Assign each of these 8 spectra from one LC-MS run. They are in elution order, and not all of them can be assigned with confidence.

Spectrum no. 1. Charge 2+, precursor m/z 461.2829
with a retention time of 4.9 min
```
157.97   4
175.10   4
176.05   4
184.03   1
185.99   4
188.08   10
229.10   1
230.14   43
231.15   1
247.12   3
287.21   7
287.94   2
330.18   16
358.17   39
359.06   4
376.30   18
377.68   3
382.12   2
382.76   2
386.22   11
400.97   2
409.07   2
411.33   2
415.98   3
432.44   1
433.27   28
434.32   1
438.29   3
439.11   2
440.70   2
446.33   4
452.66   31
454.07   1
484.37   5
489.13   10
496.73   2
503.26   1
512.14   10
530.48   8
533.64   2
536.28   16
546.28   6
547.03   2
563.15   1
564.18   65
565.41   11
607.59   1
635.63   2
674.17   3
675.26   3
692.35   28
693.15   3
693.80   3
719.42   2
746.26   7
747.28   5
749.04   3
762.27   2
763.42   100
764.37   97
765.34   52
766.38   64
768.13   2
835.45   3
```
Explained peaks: none
Assignment: no reliable match

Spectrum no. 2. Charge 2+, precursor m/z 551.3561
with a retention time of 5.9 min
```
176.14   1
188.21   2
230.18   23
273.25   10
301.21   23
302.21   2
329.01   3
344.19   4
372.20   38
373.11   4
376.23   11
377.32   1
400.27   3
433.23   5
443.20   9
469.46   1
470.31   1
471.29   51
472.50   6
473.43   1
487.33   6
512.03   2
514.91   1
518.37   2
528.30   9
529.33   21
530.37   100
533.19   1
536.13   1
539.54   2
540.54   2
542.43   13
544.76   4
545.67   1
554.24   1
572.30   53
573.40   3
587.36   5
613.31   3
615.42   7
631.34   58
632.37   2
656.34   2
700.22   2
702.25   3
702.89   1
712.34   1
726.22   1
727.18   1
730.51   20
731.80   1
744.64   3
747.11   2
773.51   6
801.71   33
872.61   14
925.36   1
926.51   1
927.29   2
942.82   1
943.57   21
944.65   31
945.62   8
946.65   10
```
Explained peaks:
y1 +K(tmt): 376.23
y2 +G: 433.23
y3 +P: 530.37
y4 +T: 631.34
y5 +V: 730.51
y6 +A: 801.71
b1 +(tmt)-A: 301.21
b2 +A: 372.20
b3 +V: 471.29
b4 +T: 572.30
y4-18: 613.31
a1: 273.25
a2: 344.19
a3: 443.20
precursor-18^2+: 542.43
b2 iso1: 373.11
y1 iso1: 377.32
b4 iso1: 573.40
y4 iso1: 632.37
Assignment: (tmt)-AAVTPGK(tmt)
Posterior probability: 95%
Modified residues: a TMT 6/10/11-plex tag on the N-terminus and a TMT 6/10/11-plex tag on K7
Mass error: +1.5 ppm
Intensity explained: 66%
Cleavages seen: 6 of 6
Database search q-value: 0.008
Residues whose order the peaks leave open: none

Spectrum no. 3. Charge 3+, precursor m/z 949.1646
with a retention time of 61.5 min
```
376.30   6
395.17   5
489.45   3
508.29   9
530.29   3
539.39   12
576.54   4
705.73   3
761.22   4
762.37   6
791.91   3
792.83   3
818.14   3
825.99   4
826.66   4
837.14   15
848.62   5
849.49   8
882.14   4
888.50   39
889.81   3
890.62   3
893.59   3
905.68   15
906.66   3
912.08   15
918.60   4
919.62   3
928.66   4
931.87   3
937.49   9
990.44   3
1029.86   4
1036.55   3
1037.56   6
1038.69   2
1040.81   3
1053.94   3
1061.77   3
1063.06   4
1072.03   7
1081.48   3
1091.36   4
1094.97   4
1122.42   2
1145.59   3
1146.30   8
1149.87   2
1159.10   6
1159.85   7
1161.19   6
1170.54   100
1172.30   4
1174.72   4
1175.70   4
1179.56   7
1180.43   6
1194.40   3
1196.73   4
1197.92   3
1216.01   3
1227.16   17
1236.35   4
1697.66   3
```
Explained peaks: none
Assignment: unidentified

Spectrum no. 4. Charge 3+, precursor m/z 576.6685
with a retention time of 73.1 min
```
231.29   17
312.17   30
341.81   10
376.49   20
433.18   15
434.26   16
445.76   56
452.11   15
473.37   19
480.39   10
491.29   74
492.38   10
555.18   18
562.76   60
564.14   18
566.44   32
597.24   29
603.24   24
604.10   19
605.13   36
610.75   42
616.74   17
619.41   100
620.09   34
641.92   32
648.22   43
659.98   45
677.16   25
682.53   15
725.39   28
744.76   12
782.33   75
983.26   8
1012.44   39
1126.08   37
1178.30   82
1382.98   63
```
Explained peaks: none
Assignment: unassigned

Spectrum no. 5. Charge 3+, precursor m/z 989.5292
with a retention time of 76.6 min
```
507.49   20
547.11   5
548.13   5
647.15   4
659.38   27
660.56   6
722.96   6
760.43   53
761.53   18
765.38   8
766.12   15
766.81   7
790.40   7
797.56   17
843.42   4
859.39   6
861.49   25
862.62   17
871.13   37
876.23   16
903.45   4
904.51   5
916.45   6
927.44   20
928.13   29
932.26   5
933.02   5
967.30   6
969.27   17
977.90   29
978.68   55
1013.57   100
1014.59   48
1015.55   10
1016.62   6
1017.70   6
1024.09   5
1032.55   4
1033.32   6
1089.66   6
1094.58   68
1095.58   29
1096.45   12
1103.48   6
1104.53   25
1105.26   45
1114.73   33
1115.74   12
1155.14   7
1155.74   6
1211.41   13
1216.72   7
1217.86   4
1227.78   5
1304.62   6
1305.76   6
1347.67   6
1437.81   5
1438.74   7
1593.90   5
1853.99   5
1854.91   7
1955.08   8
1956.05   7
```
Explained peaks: none
Assignment: unknown

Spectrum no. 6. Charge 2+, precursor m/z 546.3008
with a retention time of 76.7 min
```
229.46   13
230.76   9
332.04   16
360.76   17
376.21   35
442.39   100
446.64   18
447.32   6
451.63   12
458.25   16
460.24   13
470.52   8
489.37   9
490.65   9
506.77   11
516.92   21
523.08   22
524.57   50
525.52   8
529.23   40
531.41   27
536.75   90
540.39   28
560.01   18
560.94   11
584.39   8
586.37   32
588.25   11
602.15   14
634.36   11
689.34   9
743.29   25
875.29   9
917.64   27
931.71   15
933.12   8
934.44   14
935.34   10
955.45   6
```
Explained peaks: none
Assignment: no confident match

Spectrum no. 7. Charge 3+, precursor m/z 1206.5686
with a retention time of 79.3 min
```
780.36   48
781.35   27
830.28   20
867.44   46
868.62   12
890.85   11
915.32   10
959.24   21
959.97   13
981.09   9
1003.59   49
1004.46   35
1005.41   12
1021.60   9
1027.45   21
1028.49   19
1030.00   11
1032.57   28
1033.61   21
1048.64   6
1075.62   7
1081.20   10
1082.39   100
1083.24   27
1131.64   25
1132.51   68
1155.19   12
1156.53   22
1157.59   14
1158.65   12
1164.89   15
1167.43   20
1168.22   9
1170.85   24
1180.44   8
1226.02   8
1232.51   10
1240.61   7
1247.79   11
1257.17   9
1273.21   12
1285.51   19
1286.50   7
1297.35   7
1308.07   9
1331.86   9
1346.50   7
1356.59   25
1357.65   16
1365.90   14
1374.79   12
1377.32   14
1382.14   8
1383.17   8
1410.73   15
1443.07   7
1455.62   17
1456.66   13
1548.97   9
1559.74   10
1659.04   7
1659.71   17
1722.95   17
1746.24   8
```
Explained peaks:
y6: 780.36
y7 +S: 867.44
y8 +C(cam): 1027.45
y9 +E: 1156.53
y10 +E: 1285.51
y11 +A: 1356.59
y12 +V: 1455.62
y17^2+: 1030.00
y21^2+: 1308.07
b8: 1003.59
b13: 1659.04
b15^2+ +EE: 959.24
b16^2+ +F: 1032.57
b17^2+ +V: 1082.39
b18^2+ +V: 1131.64
b19^2+ +A: 1167.43
b23-18^2+: 1410.73
y6 iso1: 781.35
y7 iso1: 868.62
b8 iso1: 1004.46
y9 iso1: 1157.59
y10 iso1: 1286.50
y11 iso1: 1357.65
y12 iso1: 1456.66
Assignment: (tmt)-LSASTSNLPC(cam)WLVEEFVVAEEC(cam)SPC(cam)SNFR
Posterior probability: 90%
Modified residues: a TMT 6/10/11-plex tag on the N-terminus, carbamidomethylation on C10, carbamidomethylation on C22 and carbamidomethylation on C25
Mass error: +0.0 ppm
Intensity explained: 54%
Cleavages seen: 12 of 28
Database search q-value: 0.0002
Residues whose order the peaks leave open: L1-L8, P9-L12, P24-R29

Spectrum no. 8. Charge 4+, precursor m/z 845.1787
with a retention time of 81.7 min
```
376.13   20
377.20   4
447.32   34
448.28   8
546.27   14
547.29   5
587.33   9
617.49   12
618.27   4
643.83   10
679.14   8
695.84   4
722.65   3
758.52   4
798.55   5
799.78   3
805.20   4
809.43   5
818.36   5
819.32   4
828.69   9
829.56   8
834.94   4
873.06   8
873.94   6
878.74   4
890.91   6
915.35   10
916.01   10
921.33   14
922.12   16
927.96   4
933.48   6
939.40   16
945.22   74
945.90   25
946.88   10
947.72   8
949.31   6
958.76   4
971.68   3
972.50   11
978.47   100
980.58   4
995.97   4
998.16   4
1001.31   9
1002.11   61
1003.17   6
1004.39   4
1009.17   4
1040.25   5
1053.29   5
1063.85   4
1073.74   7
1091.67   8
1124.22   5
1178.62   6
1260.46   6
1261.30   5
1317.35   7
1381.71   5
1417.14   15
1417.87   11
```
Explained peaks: none
Assignment: no reliable match

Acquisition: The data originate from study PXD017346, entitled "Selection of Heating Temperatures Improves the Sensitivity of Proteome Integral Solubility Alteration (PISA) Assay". The sample was taken from Homo sapiens. Conditions of this sample: material: cell line lysate. Digest: trypsin. How were the spectra acquired? On Orbitrap Fusion, using CID. Expect fragment mass errors of up to 0.5 m/z.